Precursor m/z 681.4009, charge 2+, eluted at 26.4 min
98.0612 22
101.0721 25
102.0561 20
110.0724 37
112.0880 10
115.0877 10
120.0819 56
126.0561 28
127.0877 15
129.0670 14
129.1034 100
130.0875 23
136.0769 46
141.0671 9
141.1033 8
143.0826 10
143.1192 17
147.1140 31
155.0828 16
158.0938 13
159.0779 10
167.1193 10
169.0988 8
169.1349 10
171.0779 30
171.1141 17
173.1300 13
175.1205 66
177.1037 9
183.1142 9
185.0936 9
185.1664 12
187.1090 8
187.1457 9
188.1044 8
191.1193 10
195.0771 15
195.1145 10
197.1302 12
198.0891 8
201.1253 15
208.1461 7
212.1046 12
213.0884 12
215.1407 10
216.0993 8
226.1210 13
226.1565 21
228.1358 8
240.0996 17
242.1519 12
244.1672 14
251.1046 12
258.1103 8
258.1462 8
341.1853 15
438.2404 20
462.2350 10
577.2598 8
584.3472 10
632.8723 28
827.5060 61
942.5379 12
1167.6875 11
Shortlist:
1) PPPKDPVIETIR 80%
Precursor neutral mass: 1360.787 Da
Fragment assignments:
175.1205	y1
827.5060	y7
632.8723	y11^2
102.0561	E immonium
438.2404	int(PPKD)
341.1853	int(PKD)
158.0938	y1-NH3
942.5379	y8
1167.6875	y10
195.1145	b2
584.3472	y10^2
112.0880	R-NH3 immonium
167.1193	a2
177.1037	b2-H2O

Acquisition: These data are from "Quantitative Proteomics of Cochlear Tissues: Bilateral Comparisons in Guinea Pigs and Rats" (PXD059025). Species listed for the study: Rattus norvegicus and Cavia porcellus. Sample details: run type: fraction series; material: cochlea (whole tissue); health: healthy; extract: SDS-PAGE in-gel trypsin digest; fraction: gel slice 2. The protease used was trypsin. These are HCD spectra acquired on Q Exactive.